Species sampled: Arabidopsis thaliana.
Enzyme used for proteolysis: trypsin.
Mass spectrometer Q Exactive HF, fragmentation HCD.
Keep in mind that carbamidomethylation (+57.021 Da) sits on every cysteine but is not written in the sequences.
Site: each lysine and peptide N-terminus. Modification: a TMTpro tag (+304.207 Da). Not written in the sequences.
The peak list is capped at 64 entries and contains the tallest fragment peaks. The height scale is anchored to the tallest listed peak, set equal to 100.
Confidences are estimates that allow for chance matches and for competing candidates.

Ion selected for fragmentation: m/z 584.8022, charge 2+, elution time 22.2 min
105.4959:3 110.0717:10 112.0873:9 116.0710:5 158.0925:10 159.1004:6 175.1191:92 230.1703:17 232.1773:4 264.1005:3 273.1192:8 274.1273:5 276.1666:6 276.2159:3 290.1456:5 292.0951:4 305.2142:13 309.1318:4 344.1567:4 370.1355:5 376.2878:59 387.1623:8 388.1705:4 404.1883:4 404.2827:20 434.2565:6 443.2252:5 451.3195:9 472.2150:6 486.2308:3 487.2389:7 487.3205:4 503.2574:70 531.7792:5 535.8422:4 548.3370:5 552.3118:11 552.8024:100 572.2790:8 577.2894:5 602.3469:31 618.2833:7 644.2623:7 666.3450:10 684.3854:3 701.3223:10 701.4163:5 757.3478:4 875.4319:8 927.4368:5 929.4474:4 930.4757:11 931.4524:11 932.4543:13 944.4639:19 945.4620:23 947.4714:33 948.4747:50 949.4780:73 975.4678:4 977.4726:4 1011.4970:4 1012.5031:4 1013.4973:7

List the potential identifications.
VM(+15.99)DVNDR (confidence 99%)

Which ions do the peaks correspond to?
immonium R-NH3: 112.0873
y1-NH3: 158.0925
y1: 175.1191
y2-NH3: 273.1192
y2: 290.1456
cleaved tag: 305.2142
a1: 376.2878
y3-NH3: 387.1623
y3: 404.1883
b1: 404.2827
y4-NH3: 486.2308
b2-CH4SO: 487.3205
y4: 503.2574
precursor-CH4SO^2: 552.8024
b3-CH4SO: 602.3469
y5: 618.2833
b3: 666.3450
y6-CH4SO: 701.3223
b4-CH4SO: 701.4163

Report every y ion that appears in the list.
y1, y2, y3, y4 and y5.

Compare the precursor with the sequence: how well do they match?
The deviation from the calculated m/z of 584.8012 is +1.7 ppm.